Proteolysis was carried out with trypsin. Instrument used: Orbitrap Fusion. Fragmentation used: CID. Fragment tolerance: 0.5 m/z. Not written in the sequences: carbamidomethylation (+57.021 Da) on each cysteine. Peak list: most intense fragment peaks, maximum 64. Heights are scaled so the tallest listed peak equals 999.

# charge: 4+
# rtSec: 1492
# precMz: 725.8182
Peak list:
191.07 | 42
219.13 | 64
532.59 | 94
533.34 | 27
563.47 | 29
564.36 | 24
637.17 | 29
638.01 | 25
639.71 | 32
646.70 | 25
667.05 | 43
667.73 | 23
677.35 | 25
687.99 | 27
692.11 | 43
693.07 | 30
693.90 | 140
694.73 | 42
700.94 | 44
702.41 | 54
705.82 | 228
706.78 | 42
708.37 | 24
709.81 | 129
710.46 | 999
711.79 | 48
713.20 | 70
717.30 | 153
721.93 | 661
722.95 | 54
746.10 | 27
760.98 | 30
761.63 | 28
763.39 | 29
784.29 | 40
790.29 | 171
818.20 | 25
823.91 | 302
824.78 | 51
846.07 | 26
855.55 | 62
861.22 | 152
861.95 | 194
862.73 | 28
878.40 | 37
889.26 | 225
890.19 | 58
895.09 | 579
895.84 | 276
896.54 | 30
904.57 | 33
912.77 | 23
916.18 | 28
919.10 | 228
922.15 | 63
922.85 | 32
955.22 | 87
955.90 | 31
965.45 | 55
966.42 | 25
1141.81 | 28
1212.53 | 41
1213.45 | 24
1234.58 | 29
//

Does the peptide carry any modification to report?
Yes, it is modified: oxidation on M1.

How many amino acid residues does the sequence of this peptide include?
27 residues long.

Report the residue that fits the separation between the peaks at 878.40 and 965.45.
gap=87.05; residue=serine (S); residue mass=87.03

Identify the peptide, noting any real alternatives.
1) M(+15.99)ATLTSGGEKPNKDLESCSDDDNQGSK [confident, 99%]

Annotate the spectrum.
* 191.07 = a2
* 219.13 = b2
* 533.34 = y5
* 717.30 = b8-18
* 763.39 = y7
* 790.29 = b22^3+
* 861.22 = y24^3+ or y8-17
* 878.40 = y8
* 895.09 = y25^3+
* 955.22 = y17^2+
* 965.45 = y9
* 966.42 = y9 13C
* 1212.53 = y11
* 1213.45 = y11 13C
* 1234.58 = y23^2+

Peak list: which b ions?
b2 and b22.

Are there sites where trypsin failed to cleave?
1, on the C-terminal side of K13.